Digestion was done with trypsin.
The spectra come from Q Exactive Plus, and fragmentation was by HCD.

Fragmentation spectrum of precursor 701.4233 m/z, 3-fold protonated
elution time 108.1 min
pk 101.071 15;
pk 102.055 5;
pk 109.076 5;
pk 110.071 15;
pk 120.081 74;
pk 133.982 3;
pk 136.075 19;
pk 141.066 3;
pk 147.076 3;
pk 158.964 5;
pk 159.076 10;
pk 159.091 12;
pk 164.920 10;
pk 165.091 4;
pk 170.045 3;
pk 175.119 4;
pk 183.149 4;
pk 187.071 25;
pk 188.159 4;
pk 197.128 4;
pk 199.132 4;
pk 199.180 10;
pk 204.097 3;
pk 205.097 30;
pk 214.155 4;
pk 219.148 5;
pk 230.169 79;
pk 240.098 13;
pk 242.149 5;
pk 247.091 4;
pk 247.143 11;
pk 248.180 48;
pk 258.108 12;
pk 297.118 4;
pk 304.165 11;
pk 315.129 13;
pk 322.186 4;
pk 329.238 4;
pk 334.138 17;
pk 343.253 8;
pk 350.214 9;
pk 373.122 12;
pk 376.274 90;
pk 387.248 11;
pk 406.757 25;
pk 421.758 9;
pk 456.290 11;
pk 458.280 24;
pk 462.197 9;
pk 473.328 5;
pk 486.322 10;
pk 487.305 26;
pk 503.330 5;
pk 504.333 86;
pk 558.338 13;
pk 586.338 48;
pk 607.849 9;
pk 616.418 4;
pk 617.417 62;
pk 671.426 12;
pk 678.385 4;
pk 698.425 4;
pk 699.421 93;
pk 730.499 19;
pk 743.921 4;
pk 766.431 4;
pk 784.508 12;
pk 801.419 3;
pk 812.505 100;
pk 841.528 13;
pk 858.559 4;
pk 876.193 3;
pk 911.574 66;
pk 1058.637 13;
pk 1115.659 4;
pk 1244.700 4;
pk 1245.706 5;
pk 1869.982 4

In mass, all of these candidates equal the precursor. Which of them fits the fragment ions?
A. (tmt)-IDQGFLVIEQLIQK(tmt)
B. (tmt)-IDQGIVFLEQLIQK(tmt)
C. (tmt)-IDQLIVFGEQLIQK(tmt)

Best fit: C
b and y ions matched to peaks: 10 for A, 10 for B and 14 for C.

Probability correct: 99%
Annotated peaks: immonium Q 101.07; immonium E 102.06; immonium F 120.08; internal GE-CO 159.08; internal GE 187.07; internal FG 205.10; internal QL-CO 214.16; internal VF-CO 219.15; intact tag 230.17; internal EQ-H2O 240.10; internal QL 242.15; internal VF 247.14; internal EQ 258.11; internal GEQ-H2O 297.12; internal VFG 304.17; internal GEQ 315.13; internal FGE 334.14; b1+ 343.25; y1+ 376.27; b2+ 458.28; internal FGEQ 462.20; y2-H2O+ 486.32; y2-NH3+ 487.31; y2+ 504.33; a3+ 558.34; b3+ 586.34; y3+ 617.42; a4+ 671.43; b4+ 699.42; y4+ 730.50; a5+ 784.51; b5+ 812.51; y5-NH3+ 841.53; y5+ 858.56; b6+ 911.57; b7+ 1058.64; b8+ 1115.66; b9+ 1244.70; b9+ iso1 1245.71